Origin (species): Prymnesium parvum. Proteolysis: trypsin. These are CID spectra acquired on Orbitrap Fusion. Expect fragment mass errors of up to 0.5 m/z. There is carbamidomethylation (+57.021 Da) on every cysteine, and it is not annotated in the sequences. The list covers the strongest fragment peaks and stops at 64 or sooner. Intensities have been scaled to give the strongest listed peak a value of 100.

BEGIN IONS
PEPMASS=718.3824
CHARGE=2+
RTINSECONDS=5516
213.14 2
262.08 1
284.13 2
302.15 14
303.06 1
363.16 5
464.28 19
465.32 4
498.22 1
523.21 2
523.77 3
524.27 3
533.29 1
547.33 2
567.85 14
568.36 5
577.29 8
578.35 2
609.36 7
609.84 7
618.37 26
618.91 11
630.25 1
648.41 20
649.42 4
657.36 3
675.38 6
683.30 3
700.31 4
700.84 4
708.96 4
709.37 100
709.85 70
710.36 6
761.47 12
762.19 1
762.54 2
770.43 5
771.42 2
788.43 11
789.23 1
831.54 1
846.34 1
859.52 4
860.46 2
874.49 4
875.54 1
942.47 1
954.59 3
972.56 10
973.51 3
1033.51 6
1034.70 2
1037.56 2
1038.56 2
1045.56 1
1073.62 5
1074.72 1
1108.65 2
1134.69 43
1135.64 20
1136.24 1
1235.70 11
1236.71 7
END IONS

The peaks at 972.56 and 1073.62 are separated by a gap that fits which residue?
Measured gap 101.06 versus residue mass 101.05: a match to threonine (T).

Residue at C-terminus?
It is lysine (K).

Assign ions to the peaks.
709.37 (p-H2O^2); 1134.69 (y10); 618.37 (y11^2); 1135.64 (y10 13C); 648.41 (y6); 464.28 (y4); 567.85 (y10^2); 302.15 (b3); 761.47 (y7); 1235.70 (y11); 788.43 (b7); 972.56 (b9); 577.29 (y5); 1236.71 (y11 13C); 609.36 (y11-H2O^2); 675.38 (b6); 1073.62 (b10); 770.43 (b7-H2O); 363.16 (y3); 874.49 (y8); 649.42 (y6 13C); 465.32 (y4 13C); 859.52 (b8); 657.36 (b6-H2O); 954.59 (b9-H2O); 973.51 (b9 13C); 578.35 (y5 13C); 1037.56 (y9); 771.42 (b7-H2O 13C); 860.46 (b8 13C); 1074.72 (b10 13C); 875.54 (y8 13C)

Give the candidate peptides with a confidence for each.
1) AETPYLLAITTDK - secure

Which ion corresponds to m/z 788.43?
The signal at m/z 788.43 corresponds to b7, namely the first 7 residues (AETPYLL), charge 1+.

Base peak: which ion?
m/z 709.37, ion p-H2O^2, the whole peptide after loss of water.

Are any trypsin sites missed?
The peptide contains none.